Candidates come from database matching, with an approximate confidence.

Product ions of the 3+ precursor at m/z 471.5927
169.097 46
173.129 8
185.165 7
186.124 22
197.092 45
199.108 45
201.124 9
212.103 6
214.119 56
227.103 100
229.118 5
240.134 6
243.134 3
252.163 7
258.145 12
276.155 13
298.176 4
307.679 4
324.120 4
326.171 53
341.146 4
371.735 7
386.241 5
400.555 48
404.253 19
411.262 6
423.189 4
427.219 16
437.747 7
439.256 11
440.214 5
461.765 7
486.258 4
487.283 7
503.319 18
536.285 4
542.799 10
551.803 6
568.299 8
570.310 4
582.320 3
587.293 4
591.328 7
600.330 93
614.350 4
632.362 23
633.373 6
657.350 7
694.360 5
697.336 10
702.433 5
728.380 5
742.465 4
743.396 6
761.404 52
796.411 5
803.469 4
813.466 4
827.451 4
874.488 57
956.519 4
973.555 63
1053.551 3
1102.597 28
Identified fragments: 227.103: int(PE), 600.330: y10++, 973.555: y8, 874.488: y7, 214.119: b2, 326.171: int(PEV), 761.404: y6, 400.555: y10+++, 199.108: int(PE-CO), 197.092: b2-NH3, 1102.597: y9, 632.362: y5, 186.124: a2, 404.253: y3, 503.319: y4, 276.155: y2, 258.145: y2-H2O, 439.256: int(PEVI), 697.336: int(PEVIEE), 542.799: y9-H2O++, 201.124: int(EV-CO), 568.299: int(PEVIE), 437.747: y7++, 657.350: y11++, 487.283: y8++, 591.328: y10-H2O++, 252.163: y4++, 212.103: int(NP), 551.803: y9++, 743.396: y6-H2O, 386.241: y3-H2O, 229.118: int(EV), 440.214: b4, 614.350: y5-H2O, 307.679: y5-H2O++, 341.146: int(NPE), 486.258: int(EEVK), 423.189: b4-NH3, 243.134: int(IE)
Match: VNPEVIEEVKEK (secure, 99%)
Chemical formula: C62H105N15O22; Matched intensity: 83%; Source protein: Pyruvate carboxylase c-terminal domain (pycA, O67484); Location: 3-14; Organism: Aquifex aeolicus; Neutral mass: 1411.756 Da; Cleavage: one end was not made by the enzyme; Order not shown by the fragments: E11-K12

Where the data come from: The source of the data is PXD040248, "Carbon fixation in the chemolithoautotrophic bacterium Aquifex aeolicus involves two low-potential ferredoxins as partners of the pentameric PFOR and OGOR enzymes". Sample source (organism): Aquifex aeolicus. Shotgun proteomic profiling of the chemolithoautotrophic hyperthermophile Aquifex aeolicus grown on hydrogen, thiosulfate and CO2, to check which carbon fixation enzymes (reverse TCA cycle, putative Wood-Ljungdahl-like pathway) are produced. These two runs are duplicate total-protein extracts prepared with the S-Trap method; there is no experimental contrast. The sample: strain: VF5; material: cells; medium: SME mineral medium with H2/CO2 and thiosulfate; time: late exponential phase; extract: soluble fraction. Enzyme used for proteolysis: trypsin. The peptide ions were fragmented by HCD; the mass spectrometer was Q Exactive.